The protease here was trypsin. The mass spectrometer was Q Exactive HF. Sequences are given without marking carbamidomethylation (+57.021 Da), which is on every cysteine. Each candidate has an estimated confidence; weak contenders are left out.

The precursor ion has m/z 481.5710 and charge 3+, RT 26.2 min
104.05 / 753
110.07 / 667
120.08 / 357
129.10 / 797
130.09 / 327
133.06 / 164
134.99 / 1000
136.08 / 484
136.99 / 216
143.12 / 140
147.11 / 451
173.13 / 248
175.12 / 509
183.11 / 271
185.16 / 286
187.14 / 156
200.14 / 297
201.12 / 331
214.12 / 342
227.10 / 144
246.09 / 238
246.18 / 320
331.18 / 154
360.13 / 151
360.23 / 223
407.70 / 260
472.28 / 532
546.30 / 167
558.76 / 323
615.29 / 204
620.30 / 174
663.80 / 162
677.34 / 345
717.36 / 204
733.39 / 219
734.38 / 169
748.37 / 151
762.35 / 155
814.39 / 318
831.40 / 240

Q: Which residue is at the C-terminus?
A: The residue is arginine (R).

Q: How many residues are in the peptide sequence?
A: A total of 13 residues.

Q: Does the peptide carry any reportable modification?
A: No, none to report.

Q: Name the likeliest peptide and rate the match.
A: VNIGNMHMADGKR [near certain]

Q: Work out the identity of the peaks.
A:
175.12,y1
360.23,y3
546.30,y5
677.34,y6
814.39,y7
407.70,y7++
558.76,y10++
615.29,y11++
214.12,b2
663.80,y12-NH3++
748.37,b7-H2O
104.05,imm M
110.07,imm H

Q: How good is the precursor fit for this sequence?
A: The expected m/z is 481.5712, making the error -0.5 ppm.